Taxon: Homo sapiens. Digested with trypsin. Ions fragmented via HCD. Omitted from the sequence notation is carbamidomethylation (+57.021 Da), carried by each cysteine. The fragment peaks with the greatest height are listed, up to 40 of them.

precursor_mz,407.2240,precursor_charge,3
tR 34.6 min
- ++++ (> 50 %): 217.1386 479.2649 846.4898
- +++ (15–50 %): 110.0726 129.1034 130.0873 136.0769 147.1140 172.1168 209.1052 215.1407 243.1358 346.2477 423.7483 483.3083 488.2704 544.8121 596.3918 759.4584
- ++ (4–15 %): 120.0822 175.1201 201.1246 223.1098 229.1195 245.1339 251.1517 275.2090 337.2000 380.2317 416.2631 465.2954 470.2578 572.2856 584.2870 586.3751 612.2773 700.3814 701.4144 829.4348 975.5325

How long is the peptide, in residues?
It contains 10 residues.

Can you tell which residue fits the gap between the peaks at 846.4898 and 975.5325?
The peaks are 129.0427 apart, matching glutamate (E) with residue mass 129.0426.

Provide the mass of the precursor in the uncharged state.
By the relation M = (m/z − 1.00728) × 3, M is 1218.650 Da.

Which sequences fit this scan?
1) MLESYLHAKK | 99%

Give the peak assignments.
imm. H (110.07); y1-18 (129.10); y1-17 (130.09); imm. Y (136.08); y1 (147.11); HA internal (209.11); LE-28 internal (215.14); a2 (217.14); LE internal (243.14); b2 (245.13); LH internal (251.15); y2 (275.21); HAK internal (337.20); y3 (346.25); y6^2 (380.23); y7^2 (423.75); y4-18 (465.30); y8-18^2 (479.26); y4 (483.31); y8^2 (488.27); y9^2 (544.81); y5 (596.39); y6 (759.46); y7 (846.49); y8 (975.53)

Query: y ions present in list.
y1, y2, y3, y4, y5, y6, y7, y8 and y9.

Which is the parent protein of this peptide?
Histone-arginine methyltransferase CARM1 (CARM1, Q86X55), residues 268 to 277.